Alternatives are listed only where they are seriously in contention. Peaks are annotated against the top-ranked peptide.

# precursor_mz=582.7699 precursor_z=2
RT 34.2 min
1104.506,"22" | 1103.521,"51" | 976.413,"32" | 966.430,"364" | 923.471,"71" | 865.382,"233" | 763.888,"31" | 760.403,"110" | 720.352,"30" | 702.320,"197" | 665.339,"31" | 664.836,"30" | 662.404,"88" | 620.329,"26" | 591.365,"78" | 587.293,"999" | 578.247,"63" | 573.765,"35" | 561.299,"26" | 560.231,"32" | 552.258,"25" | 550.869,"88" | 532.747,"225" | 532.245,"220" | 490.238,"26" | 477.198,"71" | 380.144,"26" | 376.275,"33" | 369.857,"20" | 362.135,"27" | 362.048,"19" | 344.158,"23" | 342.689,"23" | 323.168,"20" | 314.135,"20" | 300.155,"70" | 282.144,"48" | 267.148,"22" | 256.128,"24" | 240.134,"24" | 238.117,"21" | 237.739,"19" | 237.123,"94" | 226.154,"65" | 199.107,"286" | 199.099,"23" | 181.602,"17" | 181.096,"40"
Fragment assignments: 490.238 is y3 +WER, 587.293 is y4 +P, 702.320 is y5 +D, 865.382 is y6 +Y, 966.430 is y7 +T, 532.245 is y8^2 +P, 199.107 is b2 +TP, 300.155 is b3 +T, 578.247 is b5 +YD, 181.096 is b2-H2O, 282.144 is b3-H2O, 560.231 is b5-H2O, 573.765 is parent-H2O^2, 362.135 is internal TYD-H2O, 380.144 is internal TYD, 477.198 is internal PTYD, 532.747 is y8^2 isotope
Candidate sequences:
  TPTYDPWER (0.99)
Chemical formula: C53H73N13O17; Precursor error: +0.4 ppm; Bond coverage: 6 of 8; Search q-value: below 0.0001; Precursor neutral mass: 1163.525 Da

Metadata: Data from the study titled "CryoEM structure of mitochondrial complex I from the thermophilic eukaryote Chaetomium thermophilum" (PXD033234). Origin (species): Thermochaetoides thermophila. Purified complex I reduced with TCEP, alkylated with IAA, digested on S-Trap, C18 desalted; nanoLC on 50 cm C18 column, 45 min gradient, Orbitrap Fusion Lumos data-dependent HCD. Sample conditions: material: purified mitochondrial complex I. The proteins had been digested by trypsin. Tandem mass spectra were obtained on Orbitrap Fusion Lumos by means of HCD fragmentation.